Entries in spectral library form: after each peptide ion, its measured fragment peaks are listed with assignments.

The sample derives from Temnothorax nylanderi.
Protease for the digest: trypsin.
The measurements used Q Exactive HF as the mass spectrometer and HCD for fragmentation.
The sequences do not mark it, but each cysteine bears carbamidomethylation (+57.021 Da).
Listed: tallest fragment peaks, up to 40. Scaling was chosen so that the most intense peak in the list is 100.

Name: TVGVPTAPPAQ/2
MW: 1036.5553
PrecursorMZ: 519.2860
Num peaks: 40
110.072 9
115.022 14
120.081 8
123.989 5
129.102 15
130.050 9 y1-NH3
134.028 7
134.993 7
136.076 8
143.118 7
144.048 8
147.077 11 y1
149.045 47
160.043 28
167.056 17
173.129 19 a2
176.021 17
178.053 61
183.114 10 b2-H2O
187.109 11
201.124 18 b2
210.026 27
221.085 9
225.043 7
228.266 16
258.145 18 b3
260.041 17
260.198 7
266.153 6
274.021 36
276.016 35
281.051 50
299.062 100
326.967 7
341.021 7
344.978 20
359.029 14
412.220 37 y4
415.037 25
681.351 7 y7
Chance of being right: 99%

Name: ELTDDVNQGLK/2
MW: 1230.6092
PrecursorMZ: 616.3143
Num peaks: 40
129.065 6
129.103 24 y1-H2O
130.087 20 y1-NH3
136.076 15
147.113 22 y1
159.092 6
160.043 30
169.134 13
173.128 7
175.120 7
178.054 100
180.049 14
187.145 6
189.087 6 internal TD-CO
197.129 28
210.025 39
215.140 74 a2
217.081 8 internal TD
223.154 12
225.124 10 b2-H2O
228.253 28
228.284 15
243.135 9 b2
262.939 11
304.951 11
317.219 13 y3
326.172 11 b3-H2O
332.109 10 internal TDD
377.708 6
445.280 7 y4
532.300 6
559.322 23 y5
584.256 7
584.749 5
607.753 6
658.392 15 y6
773.416 29 y7
774.396 8
888.437 30 y8
989.484 31 y9
Chance of being right: 99%

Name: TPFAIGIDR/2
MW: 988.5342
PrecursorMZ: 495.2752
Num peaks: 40
110.072 33
115.021 19
115.087 15
120.081 100 imm. F
129.102 20
130.066 14
132.091 8
134.027 12
134.994 13
136.076 15
143.082 17
143.118 21
147.113 14
155.070 10
160.043 28
171.113 28 a2
173.128 12
175.120 30 y1
176.020 9
178.054 49
189.089 11
194.049 15
197.131 12
199.109 12 b2
207.097 17
210.026 26
212.020 13
217.134 13
219.147 11
221.128 19
228.267 47
245.130 14
249.124 15
290.152 12
336.157 17
460.252 17 y4
477.822 10
573.334 26 y5
644.371 41 y6
791.441 34 y7
Chance of being right: 99%